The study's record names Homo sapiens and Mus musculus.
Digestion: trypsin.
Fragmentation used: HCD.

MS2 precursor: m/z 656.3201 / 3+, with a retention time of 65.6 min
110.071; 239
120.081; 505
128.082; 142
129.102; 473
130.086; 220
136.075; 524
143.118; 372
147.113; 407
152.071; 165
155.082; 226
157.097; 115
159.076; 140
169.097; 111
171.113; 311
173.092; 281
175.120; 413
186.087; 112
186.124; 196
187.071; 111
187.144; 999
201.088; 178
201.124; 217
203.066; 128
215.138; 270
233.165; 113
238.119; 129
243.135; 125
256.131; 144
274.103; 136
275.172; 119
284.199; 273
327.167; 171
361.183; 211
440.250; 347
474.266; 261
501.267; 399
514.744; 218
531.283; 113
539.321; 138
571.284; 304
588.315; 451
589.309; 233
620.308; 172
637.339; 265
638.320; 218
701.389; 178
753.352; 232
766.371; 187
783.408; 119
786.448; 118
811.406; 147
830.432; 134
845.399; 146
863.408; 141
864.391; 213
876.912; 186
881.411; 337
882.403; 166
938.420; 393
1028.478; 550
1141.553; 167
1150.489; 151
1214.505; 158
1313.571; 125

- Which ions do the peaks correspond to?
  175.120: y1 +R | 474.266: y4 +AVE | 637.339: y5 +Y | 766.371: y6 +E | 881.411: y7 +D | 938.420: y8 +G | 1214.505: y10 +EM(+15.99) | 1313.571: y11 +V | 876.912: y16^2+ | 215.138: b2 +TI | 620.308: y5-17 | 187.144: a2 | 284.199: a3 | 238.119: internal PGT-18 | 256.131: internal PGT | 327.167: internal PGTA | 440.250: internal PGTAL | 539.321: internal PGTALV | 136.075: immonium Y

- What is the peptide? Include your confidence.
  #1 TIPGTALVEM(+15.99)GDEYAVER | 99%

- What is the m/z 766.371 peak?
  m/z 766.371: y6, the last 6 residues (EYAVER), charge 1+.